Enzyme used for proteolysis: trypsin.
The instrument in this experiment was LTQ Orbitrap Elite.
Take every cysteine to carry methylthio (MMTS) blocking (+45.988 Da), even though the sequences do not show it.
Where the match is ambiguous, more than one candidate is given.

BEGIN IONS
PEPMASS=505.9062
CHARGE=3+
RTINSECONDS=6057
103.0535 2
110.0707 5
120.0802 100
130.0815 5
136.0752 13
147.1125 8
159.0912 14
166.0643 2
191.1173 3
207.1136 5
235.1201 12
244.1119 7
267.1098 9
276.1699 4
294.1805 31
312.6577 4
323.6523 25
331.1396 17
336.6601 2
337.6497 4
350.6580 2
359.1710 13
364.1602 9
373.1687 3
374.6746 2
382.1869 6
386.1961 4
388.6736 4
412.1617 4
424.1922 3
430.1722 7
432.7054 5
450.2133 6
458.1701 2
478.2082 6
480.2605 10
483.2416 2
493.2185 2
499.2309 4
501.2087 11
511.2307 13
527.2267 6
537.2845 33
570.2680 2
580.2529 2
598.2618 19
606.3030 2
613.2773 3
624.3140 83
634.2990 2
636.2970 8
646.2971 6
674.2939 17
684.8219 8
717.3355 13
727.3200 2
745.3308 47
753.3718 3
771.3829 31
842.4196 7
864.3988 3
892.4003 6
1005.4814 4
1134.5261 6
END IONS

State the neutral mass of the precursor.
Neutral mass = 3 × (m/z − 1.00728) = 1514.697 Da.

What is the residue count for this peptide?
A total of 12 residues.

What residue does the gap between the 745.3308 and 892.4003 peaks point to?
Subtraction gives 147.0695, which matches the residue mass of phenylalanine (F) (147.0684).

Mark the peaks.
[(147.1125, "y1 +K"), (294.1805, "y2 +F"), (480.2605, "y3 +W"), (537.2845, "y4 +G"), (624.3140, "y5 +S"), (312.6577, "y5^2"), (771.3829, "y6 +F"), (386.1961, "y6^2"), (842.4196, "y7 +A"), (1005.4814, "y8 +Y"), (1134.5261, "y9 +E"), (636.2970, "y10^2 +H"), (684.8219, "y11^2 +P"), (382.1869, "b3 +FPH"), (511.2307, "b4 +E"), (674.2939, "b5 +Y"), (337.6497, "b5^2"), (745.3308, "b6 +A"), (373.1687, "b6^2"), (892.4003, "b7 +F"), (276.1699, "y2-H2O"), (606.3030, "y5-H2O"), (753.3718, "y6-H2O"), (493.2185, "b4-H2O"), (727.3200, "b6-H2O"), (364.1602, "b6-H2O^2"), (646.2971, "a5"), (717.3355, "a6"), (864.3988, "a7"), (235.1201, "internal-PH"), (267.1098, "internal-HE"), (331.1396, "internal-SGW"), (412.1617, "internal-HEY-H2O"), (430.1722, "internal-HEY"), (478.2082, "internal-FSGW"), (501.2087, "internal-HEYA"), (527.2267, "internal-PHEY"), (598.2618, "internal-PHEYA"), (110.0707, "imm. H"), (120.0802, "imm. F"), (136.0752, "imm. Y"), (159.0912, "imm. W")]

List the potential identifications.
FPHEYAFSGWFK
Certainty: secure
Alternatives: n/a

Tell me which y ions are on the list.
y1, y2, y3, y4, y5, y6, y7, y8, y9, y10 and y11.

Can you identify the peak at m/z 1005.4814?
The ion observed at m/z 1005.4814 is y8. It represents the last 8 residues (YAFSGWFK), charge 1+.

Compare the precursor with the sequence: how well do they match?
Referenced to the computed m/z of 505.9067, the error is -1.0 ppm.